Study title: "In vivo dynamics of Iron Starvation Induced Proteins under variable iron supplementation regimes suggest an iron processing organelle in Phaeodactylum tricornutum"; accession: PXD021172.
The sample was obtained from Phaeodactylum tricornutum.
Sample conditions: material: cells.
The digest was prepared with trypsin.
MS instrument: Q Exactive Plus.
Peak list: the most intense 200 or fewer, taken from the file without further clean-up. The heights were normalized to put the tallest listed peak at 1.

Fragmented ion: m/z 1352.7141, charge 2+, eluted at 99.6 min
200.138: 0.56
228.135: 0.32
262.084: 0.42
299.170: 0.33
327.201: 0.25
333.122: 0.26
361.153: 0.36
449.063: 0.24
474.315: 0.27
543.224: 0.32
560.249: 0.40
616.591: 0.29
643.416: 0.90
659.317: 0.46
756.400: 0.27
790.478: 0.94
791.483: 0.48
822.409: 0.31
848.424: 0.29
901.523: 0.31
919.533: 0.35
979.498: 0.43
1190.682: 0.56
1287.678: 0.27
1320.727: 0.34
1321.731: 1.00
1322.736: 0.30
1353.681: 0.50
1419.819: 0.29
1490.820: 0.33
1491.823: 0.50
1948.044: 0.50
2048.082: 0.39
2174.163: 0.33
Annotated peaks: [(643.416, "y6"), (790.478, "y7"), (1320.727, "y12"), (1419.819, "y13"), (1490.820, "y14"), (228.135, "b2"), (299.170, "b3"), (560.249, "b5"), (659.317, "b6"), (901.523, "y8-NH3"), (543.224, "b5-NH3"), (200.138, "a2"), (262.084, "int NM(+15.99)"), (327.201, "int INV"), (333.122, "int ANM(+15.99)"), (361.153, "int NM(+15.99)V"), (791.483, "y7 iso1"), (1491.823, "y14 iso1")]
Best hit: NIANM(+15.99)VVNNDLAVMSAIQFGINVLK (fairly high, 90%)
Elemental formula: C118H198N32O36S2; Intensity explained: 55%; Bonds covered: 9 of 24; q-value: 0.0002; Order not fixed by the main ion series: N1-I2, N4-M5, V7-L11, M14-Q18, G20-K25